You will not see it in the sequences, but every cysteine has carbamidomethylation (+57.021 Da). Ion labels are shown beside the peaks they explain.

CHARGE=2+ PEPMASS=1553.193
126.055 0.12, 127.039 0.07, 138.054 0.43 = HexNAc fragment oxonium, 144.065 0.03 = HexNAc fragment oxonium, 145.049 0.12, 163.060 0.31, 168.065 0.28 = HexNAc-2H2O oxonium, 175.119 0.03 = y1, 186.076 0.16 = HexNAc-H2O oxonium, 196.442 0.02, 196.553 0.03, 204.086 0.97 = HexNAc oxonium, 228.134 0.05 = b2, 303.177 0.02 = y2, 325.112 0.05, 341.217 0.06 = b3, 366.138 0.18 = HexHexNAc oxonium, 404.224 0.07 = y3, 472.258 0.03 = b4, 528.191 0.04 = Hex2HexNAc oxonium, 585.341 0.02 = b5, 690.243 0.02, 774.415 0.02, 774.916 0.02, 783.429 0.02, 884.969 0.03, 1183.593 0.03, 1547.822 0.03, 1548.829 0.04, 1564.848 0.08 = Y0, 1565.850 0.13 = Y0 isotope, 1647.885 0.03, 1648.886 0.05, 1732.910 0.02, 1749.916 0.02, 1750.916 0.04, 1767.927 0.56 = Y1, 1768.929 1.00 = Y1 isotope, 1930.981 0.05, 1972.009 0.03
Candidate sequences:
#1 LNLMLTFTN[Glycan:HexNAc2Hex7]ITQR (0.90)
Modified residues: an N-glycan of composition HexNAc2Hex7 on N9; Calculated mass: 3104.3728 Da; Share of listed intensity explained: 78%; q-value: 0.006; Precursor neutral mass: 3104.371 Da; Residues whose order the peaks leave open: L1-N2, T6-I10

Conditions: Alkaline extraction (pH 12.5), acid precipitation (pH 4.5), resolubilization at pH 7.2, 3 kDa ultrafiltration; DTT/IAA, S-trap trypsin digestion; nanoLC C18 100-min gradient, Orbitrap Exploris 480 DDA. Recorded for this sample: organism: Glycine max; material: soybean protein isolate; extract: alkaline extraction, acid precipitation, soluble at pH 7.2, ultrafiltration 3 kDa. Proteolysis was carried out with trypsin. Which instrument and fragmentation? Orbitrap Exploris 480 and HCD.